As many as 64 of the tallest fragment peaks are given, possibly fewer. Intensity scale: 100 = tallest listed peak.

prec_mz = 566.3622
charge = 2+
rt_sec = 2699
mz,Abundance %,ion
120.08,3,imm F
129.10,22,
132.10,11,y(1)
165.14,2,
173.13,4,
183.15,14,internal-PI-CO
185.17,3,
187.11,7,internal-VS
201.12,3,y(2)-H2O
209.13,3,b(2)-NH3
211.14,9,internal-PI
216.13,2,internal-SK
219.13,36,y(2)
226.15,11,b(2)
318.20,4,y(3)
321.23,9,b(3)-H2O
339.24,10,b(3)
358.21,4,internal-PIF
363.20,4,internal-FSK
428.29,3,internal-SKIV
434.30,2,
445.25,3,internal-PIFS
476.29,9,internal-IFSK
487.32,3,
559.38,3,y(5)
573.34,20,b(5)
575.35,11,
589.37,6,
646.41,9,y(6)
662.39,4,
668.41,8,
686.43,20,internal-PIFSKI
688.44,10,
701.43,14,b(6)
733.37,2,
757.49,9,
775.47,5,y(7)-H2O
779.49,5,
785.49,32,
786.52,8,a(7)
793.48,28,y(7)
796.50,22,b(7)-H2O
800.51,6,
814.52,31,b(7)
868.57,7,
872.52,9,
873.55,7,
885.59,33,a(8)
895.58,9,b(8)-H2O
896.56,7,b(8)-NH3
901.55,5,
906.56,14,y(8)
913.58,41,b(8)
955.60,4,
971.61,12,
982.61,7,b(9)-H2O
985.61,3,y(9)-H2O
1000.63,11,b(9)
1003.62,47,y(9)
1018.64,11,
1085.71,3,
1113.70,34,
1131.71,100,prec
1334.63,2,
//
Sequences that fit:
1. KPIFSKIVSL (almost certain)
Molecular formula: C55H94N12O13; Calculated monoisotopic mass: 1130.7063 Da; Protein: Eukaryotic translation initiation factor 2 subunit 3 (EIF2S3, P41091); Observed mass: 1130.710 Da

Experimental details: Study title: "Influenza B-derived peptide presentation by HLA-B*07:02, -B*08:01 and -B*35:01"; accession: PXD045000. Organism of origin: Homo sapiens. Conditions of this sample: strain: C1R.B*07:02; material: B-lymphoblastoid cells; genotype: transfected with HLA-B*07:02; treatment: uninfected; extract: HLA class I peptides immunopurified with W6/32 antibody; fraction: pool 6. Peptides analyzed as is, no protease digest. The mass spectrometer was Q Exactive.